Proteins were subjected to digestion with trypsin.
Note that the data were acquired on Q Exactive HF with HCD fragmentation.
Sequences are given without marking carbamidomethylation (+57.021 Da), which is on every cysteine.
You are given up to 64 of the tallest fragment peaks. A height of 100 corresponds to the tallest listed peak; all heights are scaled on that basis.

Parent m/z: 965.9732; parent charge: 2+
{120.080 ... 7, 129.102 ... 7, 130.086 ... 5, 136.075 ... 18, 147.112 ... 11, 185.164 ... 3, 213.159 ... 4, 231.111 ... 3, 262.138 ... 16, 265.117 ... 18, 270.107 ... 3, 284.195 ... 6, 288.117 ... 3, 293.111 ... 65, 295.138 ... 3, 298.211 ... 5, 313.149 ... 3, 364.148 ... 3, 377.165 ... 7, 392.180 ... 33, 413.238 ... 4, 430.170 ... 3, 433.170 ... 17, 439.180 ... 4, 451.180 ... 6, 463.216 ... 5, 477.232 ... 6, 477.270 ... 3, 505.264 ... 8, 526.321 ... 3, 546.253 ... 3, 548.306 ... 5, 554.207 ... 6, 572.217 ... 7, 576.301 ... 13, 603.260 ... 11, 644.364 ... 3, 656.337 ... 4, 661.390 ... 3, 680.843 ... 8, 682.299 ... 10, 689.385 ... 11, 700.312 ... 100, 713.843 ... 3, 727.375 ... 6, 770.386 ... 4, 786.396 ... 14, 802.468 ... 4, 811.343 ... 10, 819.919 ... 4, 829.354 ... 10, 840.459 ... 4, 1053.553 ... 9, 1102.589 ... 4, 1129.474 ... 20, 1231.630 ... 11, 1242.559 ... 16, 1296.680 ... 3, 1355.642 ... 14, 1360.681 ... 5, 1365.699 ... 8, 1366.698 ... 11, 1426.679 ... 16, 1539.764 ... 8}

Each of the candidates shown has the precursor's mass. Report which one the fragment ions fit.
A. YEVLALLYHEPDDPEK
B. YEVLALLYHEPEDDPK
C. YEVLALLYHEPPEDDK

Best fit: C
Matched b and y ions per candidate: 20 for A, 20 for B and 22 for C.

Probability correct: 99%
Explained peaks: 700.312: y6, 293.111: b2, 392.180: b3, 1129.474: y9, 136.075: imm Y, 265.117: a2, 1242.559: y10, 262.138: y2, 1426.679: y12, 1355.642: y11, 576.301: b5, 1231.630: b10, 603.260: y5, 689.385: b6, 147.112: y1, 811.343: y7-H2O, 682.299: y6-H2O, 829.354: y7, 1539.764: y13, 505.264: b4, 129.102: y1-H2O, 377.165: y3, 284.195: int(VLA), 554.207: int(PPEDD), 298.211: int(LAL), 130.086: y1-NH3, 548.306: a5, 770.386: y13(2+), 819.919: y14(2+), 1102.589: b9, 413.238: int(EVLA), 439.180: int(PPED), 213.159: int(VL), 802.468: b7, 661.390: a6, 185.164: int(VL-CO), 713.843: y12(2+), 430.170: int(YHE), 477.270: a4